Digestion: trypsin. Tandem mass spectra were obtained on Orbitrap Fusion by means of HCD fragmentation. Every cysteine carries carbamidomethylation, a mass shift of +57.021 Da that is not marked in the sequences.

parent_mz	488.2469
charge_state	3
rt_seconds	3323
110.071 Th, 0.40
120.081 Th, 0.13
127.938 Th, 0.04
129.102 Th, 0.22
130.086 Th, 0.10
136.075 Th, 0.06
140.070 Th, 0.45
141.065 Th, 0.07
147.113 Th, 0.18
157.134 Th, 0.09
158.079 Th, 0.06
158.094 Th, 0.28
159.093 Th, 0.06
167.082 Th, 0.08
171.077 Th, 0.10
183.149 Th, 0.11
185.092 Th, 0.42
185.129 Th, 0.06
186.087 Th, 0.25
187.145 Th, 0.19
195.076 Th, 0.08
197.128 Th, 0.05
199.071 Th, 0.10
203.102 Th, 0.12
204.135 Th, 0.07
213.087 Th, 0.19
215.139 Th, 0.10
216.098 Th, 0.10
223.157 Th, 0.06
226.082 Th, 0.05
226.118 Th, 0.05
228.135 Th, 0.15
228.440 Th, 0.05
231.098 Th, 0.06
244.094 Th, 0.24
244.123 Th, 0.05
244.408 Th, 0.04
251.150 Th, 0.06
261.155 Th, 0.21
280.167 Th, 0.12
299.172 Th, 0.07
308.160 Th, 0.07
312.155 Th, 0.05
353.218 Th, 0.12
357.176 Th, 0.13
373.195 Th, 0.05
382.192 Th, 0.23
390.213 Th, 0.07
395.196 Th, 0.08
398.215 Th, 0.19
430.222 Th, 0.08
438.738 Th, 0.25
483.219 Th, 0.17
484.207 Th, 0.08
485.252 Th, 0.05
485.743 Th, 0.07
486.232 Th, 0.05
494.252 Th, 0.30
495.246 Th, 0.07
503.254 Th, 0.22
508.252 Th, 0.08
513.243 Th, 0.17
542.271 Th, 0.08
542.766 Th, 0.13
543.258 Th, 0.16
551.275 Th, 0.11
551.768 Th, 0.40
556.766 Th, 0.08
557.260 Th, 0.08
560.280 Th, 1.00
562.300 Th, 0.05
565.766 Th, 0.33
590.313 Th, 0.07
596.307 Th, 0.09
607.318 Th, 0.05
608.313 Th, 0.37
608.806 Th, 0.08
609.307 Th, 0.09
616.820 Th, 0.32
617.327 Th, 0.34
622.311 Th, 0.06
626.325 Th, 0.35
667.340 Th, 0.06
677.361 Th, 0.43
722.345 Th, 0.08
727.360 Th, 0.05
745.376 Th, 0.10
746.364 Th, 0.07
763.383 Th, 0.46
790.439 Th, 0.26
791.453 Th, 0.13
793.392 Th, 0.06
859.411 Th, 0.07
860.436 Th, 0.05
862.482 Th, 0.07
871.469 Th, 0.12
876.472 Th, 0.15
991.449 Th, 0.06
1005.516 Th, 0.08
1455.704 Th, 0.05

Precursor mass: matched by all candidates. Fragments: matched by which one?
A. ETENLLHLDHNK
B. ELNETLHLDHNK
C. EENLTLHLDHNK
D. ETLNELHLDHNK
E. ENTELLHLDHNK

Pick D, ETLNELHLDHNK. Counting the matched b and y ions gives 12 for A, 11 for B, 10 for C, 15 for D and 11 for E.

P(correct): 99%
Labelled peaks:
110.07  H immonium
129.10  y1-H2O
130.09  y1-NH3
147.11  y1
187.15  TL-CO internal
197.13  TL-H2O internal
203.10  a2
213.09  b2-H2O
215.14  TL internal
216.10  NE-CO internal
226.08  NE-H2O internal
228.14  LN internal
231.10  b2
244.09  NE internal
251.15  LH internal
261.16  y2
357.18  LNE internal
373.20  y6-H2O 2+
382.19  y6 2+
398.22  y3
430.22  y7-NH3 2+
438.74  y7 2+
494.25  y8-H2O 2+
503.25  y8 2+
513.24  y4
551.28  y9-H2O 2+
551.77  y9-NH3 2+
560.28  y9 2+
608.31  y5-H2O
609.31  y5-NH3
616.82  y10 2+
617.33  y10 2+ 13C
626.33  y5
667.34  y11 2+
745.38  y6-H2O
746.36  y6-NH3
763.38  y6
876.47  y7
1005.52  y8